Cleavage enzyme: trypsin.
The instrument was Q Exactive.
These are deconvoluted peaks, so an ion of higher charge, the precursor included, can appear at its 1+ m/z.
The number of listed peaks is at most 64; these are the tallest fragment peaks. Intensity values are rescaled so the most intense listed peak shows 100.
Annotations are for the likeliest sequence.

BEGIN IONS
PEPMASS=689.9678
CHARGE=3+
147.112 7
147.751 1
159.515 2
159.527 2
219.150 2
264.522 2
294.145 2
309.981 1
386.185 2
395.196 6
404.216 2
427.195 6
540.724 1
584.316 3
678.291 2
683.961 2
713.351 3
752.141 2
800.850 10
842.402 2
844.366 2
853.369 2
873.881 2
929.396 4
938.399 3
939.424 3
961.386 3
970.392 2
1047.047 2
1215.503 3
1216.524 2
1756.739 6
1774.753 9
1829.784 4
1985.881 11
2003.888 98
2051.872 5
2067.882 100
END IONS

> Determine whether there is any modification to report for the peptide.
Yes, record oxidation on M16.

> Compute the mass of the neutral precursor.
Taking the proton mass 1.00728 off the m/z and then multiplying by 3 gives 2066.882 Da.

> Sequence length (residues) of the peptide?
The peptide is 17 residues long.

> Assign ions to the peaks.
y1 (147.112); y2 (294.145); y7 (853.369); y7^2 (427.195); b5 (584.316); b6 (713.351); b7 (842.402); b10 (1215.503); b13^2 (800.850); b14^2 (844.366); b15 (1774.753); b16^2 (961.386); y4-64 (404.216); y7-64^2 (395.196); y9-17^2 (540.724); b15-18 (1756.739); prec-18^3 (683.961); prec (2067.882)

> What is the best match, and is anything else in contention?
RLEGQEEEEDNRDSSM(+15.99)K
Match probability: 0.99